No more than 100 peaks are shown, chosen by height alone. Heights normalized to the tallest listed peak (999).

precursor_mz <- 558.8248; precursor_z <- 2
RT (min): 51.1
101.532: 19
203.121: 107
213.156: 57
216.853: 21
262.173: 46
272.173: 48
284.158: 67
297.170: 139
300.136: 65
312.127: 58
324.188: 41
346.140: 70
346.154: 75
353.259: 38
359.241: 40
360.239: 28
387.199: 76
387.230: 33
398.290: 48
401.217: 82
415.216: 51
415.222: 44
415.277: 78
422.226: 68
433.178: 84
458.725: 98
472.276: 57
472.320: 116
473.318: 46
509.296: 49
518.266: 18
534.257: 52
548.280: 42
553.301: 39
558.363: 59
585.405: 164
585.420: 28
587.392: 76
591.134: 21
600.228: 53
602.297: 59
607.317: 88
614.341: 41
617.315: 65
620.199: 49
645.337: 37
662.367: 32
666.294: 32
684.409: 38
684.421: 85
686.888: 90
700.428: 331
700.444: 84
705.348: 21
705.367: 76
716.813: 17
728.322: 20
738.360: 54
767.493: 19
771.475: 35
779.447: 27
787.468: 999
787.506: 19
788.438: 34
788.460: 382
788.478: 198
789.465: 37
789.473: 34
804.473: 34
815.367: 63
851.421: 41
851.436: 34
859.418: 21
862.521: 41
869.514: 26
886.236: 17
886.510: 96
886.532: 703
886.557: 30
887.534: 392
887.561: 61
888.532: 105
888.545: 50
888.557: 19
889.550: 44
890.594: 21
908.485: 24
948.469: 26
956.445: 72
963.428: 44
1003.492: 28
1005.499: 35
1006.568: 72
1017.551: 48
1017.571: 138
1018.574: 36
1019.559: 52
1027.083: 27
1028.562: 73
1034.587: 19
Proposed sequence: VMVSDLIAIR
Chance of being right: 99%
Other possibilities: n/a
PTMs: none | Elemental formula: C49H89N13O14S | Error: -2.0 ppm | Share of listed intensity explained: 43% | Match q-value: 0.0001 | From protein: Chromosome partition protein Smc (NEF87_003522, A0ABY6HUP1) | Species: Candidatus Lokiarchaeum | Neutral mass: 1115.635 Da
Fragment assignments: 787.468 = y7, 886.532 = y8, 887.534 = y8 isotope, 700.428 = y6, 585.405 = y5, 1017.571 = y9, 472.320 = y4, 203.121 = a2, 888.532 = y8 2nd isotope, 415.216 = int(VSDL), 888.545 = y8 2nd isotope, 509.296 = y9²⁺, 889.550 = y8 3rd isotope, 359.241 = y3, 645.337 = b6, 1018.574 = y9 isotope, 869.514 = y8-NH3

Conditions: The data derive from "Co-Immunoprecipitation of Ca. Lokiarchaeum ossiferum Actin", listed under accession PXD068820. Organism(s): Candidatus Lokiarchaeum ossiferum. Sample conditions: material: formaldehyde-crosslinked cell lysate; treatment: anti-Lokiactin antibody pull-down; extract: immunoprecipitation, on-bead digest. Proteolysis was carried out with trypsin. Instrument of acquisition: timsTOF HT.